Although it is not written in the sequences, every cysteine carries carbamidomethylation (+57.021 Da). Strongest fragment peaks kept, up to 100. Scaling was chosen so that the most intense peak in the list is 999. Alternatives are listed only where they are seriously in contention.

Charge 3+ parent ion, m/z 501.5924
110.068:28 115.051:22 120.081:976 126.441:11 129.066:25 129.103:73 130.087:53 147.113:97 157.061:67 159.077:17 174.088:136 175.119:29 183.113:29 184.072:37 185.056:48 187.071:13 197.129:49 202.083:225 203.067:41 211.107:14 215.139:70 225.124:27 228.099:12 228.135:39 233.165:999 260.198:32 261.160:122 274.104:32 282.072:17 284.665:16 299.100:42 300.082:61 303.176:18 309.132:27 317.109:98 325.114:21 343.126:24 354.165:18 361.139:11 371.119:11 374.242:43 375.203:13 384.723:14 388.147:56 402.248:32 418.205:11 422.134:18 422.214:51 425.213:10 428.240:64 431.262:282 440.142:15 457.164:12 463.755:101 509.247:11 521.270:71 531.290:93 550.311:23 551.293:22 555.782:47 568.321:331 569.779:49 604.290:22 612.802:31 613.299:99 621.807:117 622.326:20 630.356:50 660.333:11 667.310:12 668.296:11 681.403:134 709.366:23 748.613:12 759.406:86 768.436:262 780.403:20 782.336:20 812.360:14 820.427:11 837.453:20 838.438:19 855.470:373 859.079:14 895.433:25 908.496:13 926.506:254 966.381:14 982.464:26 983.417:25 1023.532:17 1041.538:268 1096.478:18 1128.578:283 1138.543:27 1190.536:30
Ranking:
1. FINSDASSIHGNLK 99%
Explained intensity: 82%; Source protein: Protein kinase domain-containing protein (SMACR_07848, A0A8S8ZTK9); Residues: 129-142; Taxon: Sordaria macrospora
Fragment matches: 120.081 = imm F | 129.103 = y1-H2O | 130.087 = y1-NH3 | 147.113 = y1 | 159.077 = int AS | 174.088 = int NS-CO | 184.072 = int NS-H2O | 185.056 = int SD-H2O | 187.071 = int DA | 202.083 = int NS | 203.067 = int SD | 228.135 = int IN | 233.165 = a2 | 260.198 = y2 | 261.160 = b2 | 274.104 = int SDA | 284.665 = y5^2 | 299.100 = int NSD-H2O | 309.132 = int HGN | 317.109 = int NSD | 361.139 = int SDAS | 374.242 = y3 | 375.203 = b3 | 384.723 = y7^2 | 388.147 = int NSDA | 422.214 = int IHGN | 425.213 = int SSIH | 428.240 = y8^2 | 431.262 = y4 | 463.755 = y9^2 | 521.270 = y10^2 | 551.293 = y5-NH3 | 555.782 = y11-H2O^2 | 568.321 = y5 | 612.802 = y12-H2O^2 | 613.299 = y12-NH3^2 | 621.807 = y12^2 | 681.403 = y6 | 768.436 = y7 | 837.453 = y8-H2O | 838.438 = y8-NH3 | 855.470 = y8 | 908.496 = y9-H2O | 926.506 = y9 | 1023.532 = y10-H2O | 1041.538 = y10 | 1128.578 = y11
Probably co-isolated: AGQEEGATVEIGGER/3 at m/z 501.57, with 129.066 = b2 | 175.119 = y1 | 418.205 = y4 | 531.290 = y5 | 660.333 = y6 | 759.406 = y7

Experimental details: Source organism: Sordaria macrospora. Recorded for this sample: strain: R19027 (wild type); genotype: wild type; genome: PRJNA391581; material: mycelium; time: 7 days; medium: BMM liquid medium; method: trypsin digestion, pH 8. The enzyme used for digestion was trypsin.